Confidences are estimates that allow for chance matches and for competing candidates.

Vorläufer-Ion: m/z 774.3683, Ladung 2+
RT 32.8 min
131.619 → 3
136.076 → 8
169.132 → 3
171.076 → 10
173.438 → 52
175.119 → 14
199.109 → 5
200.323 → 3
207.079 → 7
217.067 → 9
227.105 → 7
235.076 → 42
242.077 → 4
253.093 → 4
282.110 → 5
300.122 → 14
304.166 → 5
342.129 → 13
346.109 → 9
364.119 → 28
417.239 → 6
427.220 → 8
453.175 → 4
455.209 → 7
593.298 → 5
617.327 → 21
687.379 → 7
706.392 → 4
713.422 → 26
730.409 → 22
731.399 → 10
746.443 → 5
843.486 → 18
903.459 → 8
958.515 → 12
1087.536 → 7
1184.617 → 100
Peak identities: y1+ +R 175.119, y2+ +E 304.166, y3+ +I 417.239, y5+ +AE 617.327, y6+ +I 730.409, y7+ +I 843.486, y8+ +D 958.515, y10+ +PE 1184.617, b2+ +M(ox)S 235.076, b3+ +E 364.119, b2-CH4SO+ 171.076, b2-H2O+ 217.067, b3-CH4SO+ 300.122, b3-H2O+ 346.109, a2+ 207.079, internal PED 342.129
First choice: M(ox)SEPEDIIAEIER
Reliability: 0.99
Chemical formula: C64H106N16O26S; Explained intensity: 64%; Bond coverage: 9 of 12; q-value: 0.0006; Protein: Coenzyme A biosynthesis bifunctional protein CoaBC (coaBC, D5RBN0); Protein positions: 164-176; Organism: Fusobacterium nucleatum; Neutral mass: 1546.722 Da

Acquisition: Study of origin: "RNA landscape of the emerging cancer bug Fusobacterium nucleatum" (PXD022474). Sample origin: Fusobacterium nucleatum subsp. nucleatum ATCC 23726. Experimental condition: strain: ATCC 23726. Protein cleavage by trypsin. Which instrument and fragmentation? Orbitrap Fusion and HCD.